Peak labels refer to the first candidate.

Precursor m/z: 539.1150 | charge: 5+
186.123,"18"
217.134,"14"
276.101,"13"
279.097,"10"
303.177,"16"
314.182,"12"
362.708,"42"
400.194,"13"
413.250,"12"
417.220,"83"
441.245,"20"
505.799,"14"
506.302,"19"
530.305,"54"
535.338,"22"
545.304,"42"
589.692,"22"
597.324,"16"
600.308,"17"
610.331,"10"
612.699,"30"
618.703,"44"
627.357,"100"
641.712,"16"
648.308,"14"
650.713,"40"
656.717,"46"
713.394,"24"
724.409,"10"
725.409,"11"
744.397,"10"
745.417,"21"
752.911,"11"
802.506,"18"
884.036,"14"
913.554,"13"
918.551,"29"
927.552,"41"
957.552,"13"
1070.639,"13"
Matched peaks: 303.18 [y3], 417.22 [y4], 530.31 [y5], 627.36 [y6], 314.18 [y6++], 724.41 [y7], 362.71 [y7++], 600.31 [b5], 713.39 [b6], 506.30 [b8++], 802.51 [b13++], 535.34 [b13+++], 884.04 [b14++], 589.69 [b14+++], 927.55 [b15++], 618.70 [b15+++], 656.72 [b16+++], 400.19 [y4-NH3], 610.33 [y6-NH3], 441.25 [b7-NH3++], 918.55 [b15-H2O++]
Shortlist:
1. RVESQLK[+57.0215]ILIRPLYSNPPLNGAR 70%

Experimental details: The analysed material came from Mus musculus. Sample conditions: genotype: wild type. Digestion was done with trypsin. Run on Q Exactive Plus, fragmented with HCD.